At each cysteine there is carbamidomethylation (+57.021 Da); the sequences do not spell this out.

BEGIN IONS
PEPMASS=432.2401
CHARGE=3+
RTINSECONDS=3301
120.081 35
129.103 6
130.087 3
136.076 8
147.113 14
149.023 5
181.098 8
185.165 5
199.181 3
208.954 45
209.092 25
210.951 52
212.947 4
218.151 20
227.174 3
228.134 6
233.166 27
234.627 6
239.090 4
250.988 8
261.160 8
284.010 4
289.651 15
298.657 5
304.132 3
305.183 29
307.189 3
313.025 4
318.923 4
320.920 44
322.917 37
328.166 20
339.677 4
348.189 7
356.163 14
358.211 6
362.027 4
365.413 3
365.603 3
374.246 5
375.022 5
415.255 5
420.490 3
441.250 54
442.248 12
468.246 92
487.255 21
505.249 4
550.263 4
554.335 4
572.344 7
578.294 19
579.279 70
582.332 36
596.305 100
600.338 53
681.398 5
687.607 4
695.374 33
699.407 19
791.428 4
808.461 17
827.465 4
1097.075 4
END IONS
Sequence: EPFLLVQYSAK
Confidence in the match: 99%
Alternative assignments: none
Modified residues: none
Formula: C62H95N13O17
Calculated monoisotopic mass: 1293.6969 Da
Precursor error: +1.2 ppm
Bond coverage: 7 of 10
Protein's organism: Homo sapiens
Peak identities:
- y5, 596.305
- y4, 468.246
- y5-17, 579.279
- b5, 600.338
- b5-18, 582.332
- F immonium, 120.081
- y6, 695.374
- y3, 305.183
- int FL-28, 233.166
- b2-18, 209.092
- b4, 487.255
- y2, 218.151
- y5-18, 578.294
- b6, 699.407
- y7, 808.461
- y5-18(2+), 289.651
- y1, 147.113
- b3-18, 356.163
- Y immonium, 136.076
- int FL, 261.160
- a5, 572.344
- y6(2+), 348.189
- int PFL, 358.211
- int VQ, 228.134
- y4(2+), 234.627
- y1-18, 129.103
- b6-18, 681.398
- int FLL, 374.246
- y5(2+), 298.657
- y7-17, 791.428
- b7, 827.465
- y6-17(2+), 339.677
- int LL-28, 199.181
- int LL, 227.174
- y1-17, 130.087

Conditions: This sample is of Homo sapiens origin. Digestion protease: trypsin. The spectra were recorded with HCD fragmentation.